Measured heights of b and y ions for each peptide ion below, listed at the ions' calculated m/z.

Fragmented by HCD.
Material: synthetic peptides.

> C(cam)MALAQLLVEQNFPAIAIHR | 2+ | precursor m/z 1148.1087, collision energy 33
(175.12 : 30) = y1
(312.18 : 24) = y2
(425.26 : 20) = y3
(496.30 : 33) = y4
(609.38 : 10) = y5
(680.42 : 6) = y6
(777.47 : 79) = y7
(910.51 : 2) = y16²⁺
(924.54 : 27) = y8
(1038.58 : 36) = y9
(1129.57 : 8) = b10
(1166.64 : 50) = y10
(1295.69 : 100) = y11
(1394.75 : 85) = y12
(1507.84 : 67) = y13
(1620.92 : 27) = y14
(1748.98 : 12) = y15
(1820.02 : 8) = y16

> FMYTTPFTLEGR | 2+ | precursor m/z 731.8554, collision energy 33
(175.12 : 15) = y1
(232.14 : 12) = y2
(279.12 : 32) = b2
(361.18 : 4) = y3
(410.22 : 6) = y7²⁺
(442.18 : 3) = b3
(460.75 : 3) = y8²⁺
(474.27 : 4) = y4
(543.23 : 2) = b4
(575.31 : 7) = y5
(722.38 : 6) = y6
(819.44 : 100) = y7
(920.48 : 26) = y8
(1021.53 : 41) = y9
(1184.59 : 46) = y10
(1315.64 : 2) = y11

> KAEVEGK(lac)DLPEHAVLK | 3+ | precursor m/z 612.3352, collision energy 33
(147.11 : 26) = y1
(200.14 : 6) = b2
(260.20 : 17) = y2
(284.18 : 4) = y5²⁺
(329.18 : 12) = b3
(359.27 : 6) = y3
(397.23 : 51) = y7²⁺
(407.72 : 5) = b7²⁺
(428.25 : 15) = b4
(430.30 : 10) = y4
(453.77 : 11) = y8²⁺
(465.23 : 4) = b8²⁺
(511.29 : 3) = y9²⁺
(557.29 : 15) = b5
(567.36 : 23) = y5
(614.31 : 10) = b6
(639.86 : 7) = y11²⁺
(696.40 : 9) = y6
(703.35 : 13) = b12²⁺
(704.38 : 4) = y12²⁺
(738.87 : 19) = b13²⁺
(753.91 : 4) = y13²⁺
(788.40 : 9) = b14²⁺
(793.46 : 100) = y7
(814.43 : 10) = b7
(818.43 : 3) = y14²⁺
(844.95 : 4) = b15²⁺
(853.95 : 5) = y15²⁺
(906.54 : 14) = y8
(929.46 : 82) = b8
(1021.57 : 16) = y9
(1042.54 : 16) = b9
(1221.68 : 2) = y10
(1268.64 : 5) = b11
(1278.71 : 9) = y11
(1407.75 : 4) = y12

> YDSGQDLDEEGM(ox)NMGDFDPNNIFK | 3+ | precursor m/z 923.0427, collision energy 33
(147.11 : 20) = y1
(279.10 : 11) = b2
(294.18 : 27) = y2
(366.71 : 7) = y6²⁺
(551.21 : 10) = b5
(666.24 : 9) = b6
(732.40 : 100) = y6
(779.32 : 8) = b7
(847.43 : 21) = y7
(994.50 : 16) = y8
(1109.53 : 15) = y9
(1166.55 : 49) = y10
(1209.45 : 10) = b11
(1297.59 : 14) = y11
(1411.63 : 11) = y12

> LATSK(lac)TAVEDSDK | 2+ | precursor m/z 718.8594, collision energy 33
(147.11 : 100) = y1
(185.13 : 38) = b2
(349.17 : 86) = y3
(373.21 : 23) = b4
(576.27 : 35) = y10²⁺
(692.31 : 13) = y6
(763.35 : 26) = y7
(864.39 : 76) = y8
(1151.54 : 31) = y10
(1175.58 : 55) = b11
(1252.59 : 18) = y11

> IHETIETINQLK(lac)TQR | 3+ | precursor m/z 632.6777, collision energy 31
(175.12 : 29) = y1
(251.15 : 22) = b2
(302.67 : 6) = y4²⁺
(303.18 : 18) = y2
(359.22 : 9) = y5²⁺
(362.19 : 9) = b6²⁺
(380.19 : 12) = b3
(404.23 : 67) = y3
(412.71 : 9) = b7²⁺
(469.25 : 1) = b8²⁺
(480.27 : 1) = y7²⁺
(481.24 : 32) = b4
(526.27 : 9) = b9²⁺
(536.81 : 1) = y8²⁺
(594.32 : 19) = b5
(604.34 : 100) = y4
(717.43 : 50) = y5
(723.37 : 30) = b6
(797.43 : 6) = b13²⁺
(824.41 : 35) = b7
(845.48 : 32) = y6
(937.50 : 6) = b8
(959.53 : 57) = y7
(1051.54 : 3) = b9
(1072.61 : 4) = y8
(1173.66 : 2) = y9
(1179.60 : 9) = b10
(1292.68 : 4) = b11

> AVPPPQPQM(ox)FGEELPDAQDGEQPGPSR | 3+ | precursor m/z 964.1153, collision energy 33
(171.11 : 2) = b2
(175.12 : 12) = y1
(359.20 : 6) = y3
(365.22 : 3) = b4
(416.23 : 7) = y4
(513.28 : 89) = y5
(590.33 : 9) = b6
(641.34 : 17) = y6
(677.31 : 35) = y13²⁺
(733.85 : 6) = y14²⁺
(770.38 : 4) = y7
(827.40 : 40) = y8
(942.43 : 27) = y9
(1070.49 : 19) = y10
(1141.52 : 25) = y11
(1256.55 : 15) = y12
(1353.60 : 100) = y13
(1466.69 : 6) = y14

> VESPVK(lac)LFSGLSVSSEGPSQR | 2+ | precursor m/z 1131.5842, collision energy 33
(175.12 : 15) = y1
(229.12 : 8) = b2
(316.15 : 8) = b3
(413.20 : 5) = b4
(487.26 : 9) = y4
(512.27 : 6) = b5
(544.28 : 41) = y5
(673.33 : 6) = y6
(712.39 : 15) = b6
(760.36 : 14) = y7
(825.47 : 6) = b7
(847.39 : 34) = y8
(946.46 : 11) = y9
(974.01 : 5) = y18²⁺
(1033.49 : 45) = y10
(1146.57 : 11) = y11
(1203.60 : 48) = y12
(1290.63 : 73) = y13
(1437.70 : 100) = y14
(1550.78 : 50) = y15
(1750.90 : 20) = y16

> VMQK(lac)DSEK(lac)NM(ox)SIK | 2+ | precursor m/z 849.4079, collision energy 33
(147.11 : 25) = y1
(231.12 : 29) = b2
(347.23 : 22) = y3
(359.17 : 20) = b3
(608.31 : 33) = y5
(734.35 : 9) = y11²⁺
(808.42 : 23) = y6
(1024.50 : 46) = y8
(1139.52 : 100) = y9
(1339.64 : 46) = y10